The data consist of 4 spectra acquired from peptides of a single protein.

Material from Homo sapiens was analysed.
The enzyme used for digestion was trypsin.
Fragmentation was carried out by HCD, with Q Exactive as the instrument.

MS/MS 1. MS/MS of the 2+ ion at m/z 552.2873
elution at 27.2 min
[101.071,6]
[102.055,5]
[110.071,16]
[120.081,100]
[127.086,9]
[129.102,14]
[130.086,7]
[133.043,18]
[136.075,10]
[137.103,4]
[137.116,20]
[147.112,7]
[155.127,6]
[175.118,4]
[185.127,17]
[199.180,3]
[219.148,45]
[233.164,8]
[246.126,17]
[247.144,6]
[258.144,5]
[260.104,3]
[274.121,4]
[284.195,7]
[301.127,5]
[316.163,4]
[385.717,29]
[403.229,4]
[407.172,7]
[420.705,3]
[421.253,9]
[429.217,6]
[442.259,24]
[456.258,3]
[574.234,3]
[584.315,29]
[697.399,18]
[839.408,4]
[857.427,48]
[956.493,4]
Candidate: FVC[Carbamidomethyl]IYHVR[Label:13C(6)15N(4)] (prob. 0.99)
Interpreted peaks: 120.081 F immonium, 857.427 y6, 219.148 a2, 584.315 y4, 133.043 C(cam) immonium, 697.399 y5, 185.127 y1, 246.126 internal C[Carbamidomethyl]I-CO, 110.071 H immonium, 136.075 Y immonium, 421.253 y3, 407.172 b3, 284.195 y2, 429.217 y6++, 247.144 b2, 301.127 internal YH, 956.493 y7, 274.121 internal C[Carbamidomethyl]I, 420.705 y6-NH3++, 260.104 internal VC[Carbamidomethyl]

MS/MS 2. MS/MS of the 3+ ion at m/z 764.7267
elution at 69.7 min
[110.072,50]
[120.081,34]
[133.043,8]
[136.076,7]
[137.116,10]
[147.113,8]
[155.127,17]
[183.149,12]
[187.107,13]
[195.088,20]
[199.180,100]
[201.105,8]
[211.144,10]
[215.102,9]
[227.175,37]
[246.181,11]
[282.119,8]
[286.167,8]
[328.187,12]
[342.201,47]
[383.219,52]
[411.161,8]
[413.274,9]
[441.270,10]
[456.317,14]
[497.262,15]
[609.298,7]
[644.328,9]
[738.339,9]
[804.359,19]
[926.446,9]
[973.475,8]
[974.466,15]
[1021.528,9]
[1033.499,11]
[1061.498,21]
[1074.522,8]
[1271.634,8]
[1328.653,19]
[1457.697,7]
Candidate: LLDVLSGHEGPISGLC[Carbamidomethyl]FNPMK[Label:13C(6)15N(2)] (prob. 0.99)
Interpreted peaks: 199.180 a2, 383.219 y3, 110.072 H immonium, 342.201 b3, 227.175 b2, 120.081 F immonium, 1061.498 y9, 195.088 internal GH, 804.359 y6, 1328.653 y12, 155.127 y1, 974.466 y8, 497.262 y4, 187.107 internal DV-CO, 183.149 internal PI-CO, 328.187 internal LDV, 1033.499 y19++, 211.144 internal PI, 137.116 y1-H2O, 441.270 b4, 215.102 internal DV, 1021.528 b10, 413.274 a4, 644.328 y5, 926.446 y17++, 411.161 internal SGHE, 1271.634 y11, 282.119 internal SGH, 286.167 y2, 133.043 C(cam) immonium, 1457.697 y13

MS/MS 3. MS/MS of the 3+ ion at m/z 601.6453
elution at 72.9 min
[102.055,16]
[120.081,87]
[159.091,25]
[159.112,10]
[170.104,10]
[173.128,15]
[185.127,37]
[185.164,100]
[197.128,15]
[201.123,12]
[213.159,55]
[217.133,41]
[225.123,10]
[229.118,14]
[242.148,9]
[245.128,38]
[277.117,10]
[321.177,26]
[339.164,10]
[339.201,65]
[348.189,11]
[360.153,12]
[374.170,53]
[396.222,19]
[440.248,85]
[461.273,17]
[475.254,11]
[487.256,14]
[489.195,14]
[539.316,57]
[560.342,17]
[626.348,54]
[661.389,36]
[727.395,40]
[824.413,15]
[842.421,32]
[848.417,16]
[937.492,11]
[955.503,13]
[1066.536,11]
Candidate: VLFDPFELDTSVTPGR[Label:13C(6)15N(4)] (prob. 0.99)
Interpreted peaks: 185.164 a2, 120.081 F immonium, 440.248 y4, 339.201 y3, 539.316 y5, 213.159 b2, 626.348 y6, 374.170 internal PFE, 217.133 internal PF-CO, 727.395 y7, 245.128 internal PF, 185.127 y1, 842.421 y8, 102.055 E immonium, 848.417 b7, 173.128 internal VT-CO, 824.413 y8-H2O, 487.256 internal PFEL, 229.118 internal LD, 489.195 internal DPFE, 955.503 y9, 201.123 internal VT, 360.153 internal FDP, 937.492 y9-H2O, 1066.536 y10-H2O, 475.254 b4, 225.123 y2-NH3, 277.117 internal FE, 170.104 y3++, 242.148 y2

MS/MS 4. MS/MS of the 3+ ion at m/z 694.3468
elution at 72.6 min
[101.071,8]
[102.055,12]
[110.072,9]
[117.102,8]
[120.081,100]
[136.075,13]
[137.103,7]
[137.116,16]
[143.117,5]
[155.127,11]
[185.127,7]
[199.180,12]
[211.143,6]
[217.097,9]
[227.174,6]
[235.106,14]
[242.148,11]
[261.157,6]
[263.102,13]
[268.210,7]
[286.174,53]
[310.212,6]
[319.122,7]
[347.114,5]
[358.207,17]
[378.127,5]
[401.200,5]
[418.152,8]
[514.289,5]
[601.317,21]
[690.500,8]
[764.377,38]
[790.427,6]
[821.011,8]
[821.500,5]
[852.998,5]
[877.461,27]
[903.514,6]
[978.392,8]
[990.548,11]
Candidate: C[Carbamidomethyl]WAATTTEGLLIYSLDTR[Label:13C(6)15N(4)] (prob. 0.99)
Interpreted peaks: 286.174 y2, 764.377 y6, 877.461 y7, 601.317 y5, 136.075 Y immonium, 102.055 E immonium, 990.548 y8, 978.392 b9, 418.152 b3, 185.127 y1, 319.122 a2, 401.200 y3, 514.289 y4, 347.114 b2

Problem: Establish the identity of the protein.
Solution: Periodic tryptophan protein 2 homolog (PWP2, Q15269).

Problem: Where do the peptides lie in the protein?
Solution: LLDVLSGHEGPISGLCFNPMK (493-513), FVCIYHVR (628-635), CWAATTTEGLLIYSLDTR (716-733), VLFDPFELDTSVTPGR (734-749).

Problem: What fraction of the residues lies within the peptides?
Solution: In residues: 63 of 919, or 7%.